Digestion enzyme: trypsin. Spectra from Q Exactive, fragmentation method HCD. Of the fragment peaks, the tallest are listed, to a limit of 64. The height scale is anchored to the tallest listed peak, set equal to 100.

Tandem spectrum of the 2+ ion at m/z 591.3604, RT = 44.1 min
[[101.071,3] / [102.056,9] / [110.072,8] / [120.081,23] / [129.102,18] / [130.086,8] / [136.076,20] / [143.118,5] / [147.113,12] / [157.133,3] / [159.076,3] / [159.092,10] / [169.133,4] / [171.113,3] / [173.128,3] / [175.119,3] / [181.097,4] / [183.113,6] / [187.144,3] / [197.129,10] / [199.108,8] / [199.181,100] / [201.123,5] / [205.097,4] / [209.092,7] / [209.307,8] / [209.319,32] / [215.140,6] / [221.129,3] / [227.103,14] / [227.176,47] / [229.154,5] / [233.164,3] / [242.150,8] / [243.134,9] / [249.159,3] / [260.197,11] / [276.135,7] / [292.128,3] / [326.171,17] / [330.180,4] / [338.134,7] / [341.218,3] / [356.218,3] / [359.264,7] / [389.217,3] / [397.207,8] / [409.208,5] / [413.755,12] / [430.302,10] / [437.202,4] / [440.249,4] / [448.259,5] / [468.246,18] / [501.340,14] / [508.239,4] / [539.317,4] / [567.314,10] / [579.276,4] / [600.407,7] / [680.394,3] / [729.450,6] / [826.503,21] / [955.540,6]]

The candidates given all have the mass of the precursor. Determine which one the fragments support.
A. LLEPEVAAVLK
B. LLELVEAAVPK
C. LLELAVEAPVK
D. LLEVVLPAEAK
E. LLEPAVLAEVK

A, namely LLEPEVAAVLK. Looking at matched b and y ions, we get 12 for A, 6 for B, 6 for C, 6 for D and 7 for E.

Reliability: 99%
Fragment ions:
y(1)	147.113
y(2)	260.197
y(3)	359.264
y(4)	430.302
y(5)	501.340
y(6)	600.407
y(7)	729.450
y(8)	826.503
y(8)^2	413.755
y(9)	955.540
b(2)	227.176
b(3)	356.218
y(1)-18	129.102
y(1)-17	130.086
a(2)	199.181
int. VA-28	143.118
int. VA	171.113
int. EP-28	199.108
int. EP-18	209.092
int. LE-28	215.140
int. EP	227.103
int. VAA	242.150
int. LE	243.134
int. PEV	326.171
int. VAAV	341.218
int. PEVA	397.207
int. PEVAA	468.246
int. PEVAAV	567.314
imm E	102.056